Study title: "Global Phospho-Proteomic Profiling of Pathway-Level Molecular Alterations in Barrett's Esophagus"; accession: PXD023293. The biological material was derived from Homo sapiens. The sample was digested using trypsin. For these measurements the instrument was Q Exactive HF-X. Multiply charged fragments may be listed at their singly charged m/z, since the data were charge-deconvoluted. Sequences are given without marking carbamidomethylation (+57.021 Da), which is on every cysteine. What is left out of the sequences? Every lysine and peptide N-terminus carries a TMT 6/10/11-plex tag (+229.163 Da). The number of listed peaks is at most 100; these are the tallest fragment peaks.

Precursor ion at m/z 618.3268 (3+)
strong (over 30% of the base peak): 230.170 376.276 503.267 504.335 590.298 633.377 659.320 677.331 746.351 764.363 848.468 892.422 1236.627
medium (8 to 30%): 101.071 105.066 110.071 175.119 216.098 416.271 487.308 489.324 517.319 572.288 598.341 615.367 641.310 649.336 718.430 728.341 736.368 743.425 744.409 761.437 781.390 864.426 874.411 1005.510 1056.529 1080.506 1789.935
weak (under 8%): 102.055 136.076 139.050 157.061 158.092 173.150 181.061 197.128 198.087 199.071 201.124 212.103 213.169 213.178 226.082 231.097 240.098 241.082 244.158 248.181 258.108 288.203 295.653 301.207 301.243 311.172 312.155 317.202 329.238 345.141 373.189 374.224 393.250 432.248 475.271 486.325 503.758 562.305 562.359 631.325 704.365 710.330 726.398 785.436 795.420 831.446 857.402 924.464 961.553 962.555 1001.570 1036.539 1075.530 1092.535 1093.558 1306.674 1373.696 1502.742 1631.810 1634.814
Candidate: SGESSSQLSQEQK (0.99)
Molecular formula: C70[13C]8H131N19[15N]2O30 | Calculated mass: 1851.9580 Da | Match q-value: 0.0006 | From protein: Protein phosphatase 1 regulatory subunit 21 (PPP1R21, Q6ZMI0) | Location: 93-105 | Taxon: Homo sapiens | Observed mass: 1851.959 Da
Peaks accounted for:
* 101.071 = imm Q
* 102.055 = imm E
* 198.087 = int SQ-H2O
* 201.124 = int LS
* 216.098 = int SQ
* 230.170 = cleaved tag
* 240.098 = int QE-H2O
* 244.158 = y2-NH3++
* 258.108 = int QE
* 317.202 = b1+
* 345.141 = int SQE
* 374.224 = b2+
* 376.276 = y1+
* 475.271 = a3+
* 486.325 = y2-H2O+
* 487.308 = y2-NH3+
* 503.267 = b3+
* 504.335 = y2+
* 562.305 = a4+
* 572.288 = b4-H2O+
* 590.298 = b4+
* 615.367 = y3-H2O+
* 633.377 = y3+
* 649.336 = a5+
* 659.320 = b5-H2O+
* 677.331 = b5+
* 736.368 = a6+
* 743.425 = y4-H2O+
* 744.409 = y4-NH3+
* 746.351 = b6-H2O+
* 761.437 = y4+
* 764.363 = b6+
* 831.446 = y5-NH3+
* 848.468 = y5+
* 864.426 = a7+
* 874.411 = b7-H2O+
* 892.422 = b7+
* 961.553 = y6+
* 1005.510 = b8+
* 1092.535 = b9+